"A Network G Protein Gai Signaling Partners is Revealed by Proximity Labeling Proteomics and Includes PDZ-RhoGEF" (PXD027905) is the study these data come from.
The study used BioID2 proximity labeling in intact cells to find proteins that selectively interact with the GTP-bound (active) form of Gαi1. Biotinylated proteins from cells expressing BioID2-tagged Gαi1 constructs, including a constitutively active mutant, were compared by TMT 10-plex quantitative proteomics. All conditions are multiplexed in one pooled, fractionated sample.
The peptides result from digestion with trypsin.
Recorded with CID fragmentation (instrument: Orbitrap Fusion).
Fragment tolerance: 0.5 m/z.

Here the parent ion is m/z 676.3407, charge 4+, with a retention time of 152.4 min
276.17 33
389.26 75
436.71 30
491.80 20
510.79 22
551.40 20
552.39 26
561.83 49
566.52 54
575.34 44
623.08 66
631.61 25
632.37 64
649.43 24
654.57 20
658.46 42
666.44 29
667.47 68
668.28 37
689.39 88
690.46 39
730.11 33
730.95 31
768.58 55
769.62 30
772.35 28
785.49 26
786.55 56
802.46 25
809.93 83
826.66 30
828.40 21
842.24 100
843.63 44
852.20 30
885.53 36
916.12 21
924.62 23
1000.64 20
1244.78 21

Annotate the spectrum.
y2 276.17
y3 389.26
y4 575.34
y5 632.37
y6 689.39
y9 2+ 510.79
y13 2+ 730.11
y14 2+ 786.55
y15 2+ 852.20
y16 2+ 916.12
b5 785.49
b6 2+ 436.71
b7 1000.64
b9 1244.78
b10 2+ 666.44
b12 2+ 768.58
b13 2+ 842.24
b14 2+ 885.53
y6 iso1 690.46

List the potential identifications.
(tmt)-LIESLSQMLSM(ox)GFSDEGGWLTR
Assignment confidence: confident, 99%

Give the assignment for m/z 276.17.
mz=276.17; ion=y2; description=the last 2 residues (TR), charge 1+